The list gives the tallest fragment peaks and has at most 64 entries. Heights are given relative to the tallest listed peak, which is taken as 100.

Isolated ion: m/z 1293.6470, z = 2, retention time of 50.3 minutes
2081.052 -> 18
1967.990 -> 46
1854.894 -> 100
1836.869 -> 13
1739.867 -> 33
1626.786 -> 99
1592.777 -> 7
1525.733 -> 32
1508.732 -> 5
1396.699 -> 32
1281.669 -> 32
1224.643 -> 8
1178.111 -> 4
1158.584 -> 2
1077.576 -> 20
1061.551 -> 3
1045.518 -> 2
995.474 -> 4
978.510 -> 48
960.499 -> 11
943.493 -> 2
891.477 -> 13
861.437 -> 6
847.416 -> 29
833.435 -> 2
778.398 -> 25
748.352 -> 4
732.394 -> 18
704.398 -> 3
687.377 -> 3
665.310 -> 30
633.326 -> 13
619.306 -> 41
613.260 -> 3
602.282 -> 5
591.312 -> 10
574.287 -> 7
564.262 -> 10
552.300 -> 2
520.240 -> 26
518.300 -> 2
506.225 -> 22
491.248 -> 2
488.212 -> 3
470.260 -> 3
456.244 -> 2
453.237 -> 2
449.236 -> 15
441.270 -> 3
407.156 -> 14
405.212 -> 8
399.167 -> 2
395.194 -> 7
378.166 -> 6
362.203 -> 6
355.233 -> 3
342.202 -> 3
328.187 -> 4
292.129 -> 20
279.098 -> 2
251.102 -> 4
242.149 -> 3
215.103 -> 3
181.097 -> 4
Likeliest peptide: VDYQLIDITEDGFVSLLTDSGGTK [99%]
Explained intensity: 89%
Bond coverage: 19 of 23
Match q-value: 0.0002
Precursor neutral mass: 2585.279 Da
Order not fixed by the main ion series: V1-D2, G21-K24
Interpreted peaks:
- b2+, 215.10
- int. QL, 242.15
- int. DY-CO, 251.10
- int. DY, 279.10
- int. YQ, 292.13
- int. LID, 342.20
- int. QLI, 355.23
- y4+, 362.20
- b3+, 378.17
- int. YQL, 405.21
- int. DYQ, 407.16
- y5+, 449.24
- int. QLID, 470.26
- b4-H2O+, 488.21
- b4+, 506.23
- int. YQLI, 518.30
- int. DYQL, 520.24
- y6+, 564.26
- a5+, 591.31
- b5-NH3+, 602.28
- b5+, 619.31
- y7+, 665.31
- a6+, 704.40
- b6+, 732.39
- y8+, 778.40
- b7+, 847.42
- y17-H2O++, 861.44
- y9+, 891.48
- b8+, 960.50
- y10+, 978.51
- b9+, 1061.55
- y11+, 1077.58
- y12+, 1224.64
- y13+, 1281.67
- y14+, 1396.70
- y15+, 1525.73
- y16+, 1626.79
- y17+, 1739.87
- y18+, 1854.89
- y19+, 1967.99
- y20+, 2081.05

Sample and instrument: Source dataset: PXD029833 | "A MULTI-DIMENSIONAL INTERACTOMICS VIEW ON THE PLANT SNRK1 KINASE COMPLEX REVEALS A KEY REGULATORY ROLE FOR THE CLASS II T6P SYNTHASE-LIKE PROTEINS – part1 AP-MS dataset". Sampled organism(s): Arabidopsis thaliana. The study maps the protein interaction landscape of the plant SnRK1 kinase complex in Arabidopsis. This part holds affinity purification–mass spectrometry runs of GSrhino-tagged SnRK1 subunits and interactors, expressed in cell cultures or seedlings, with some experiments using DSP cross-linking or digitonin. Enzymatic digestion was performed using trypsin.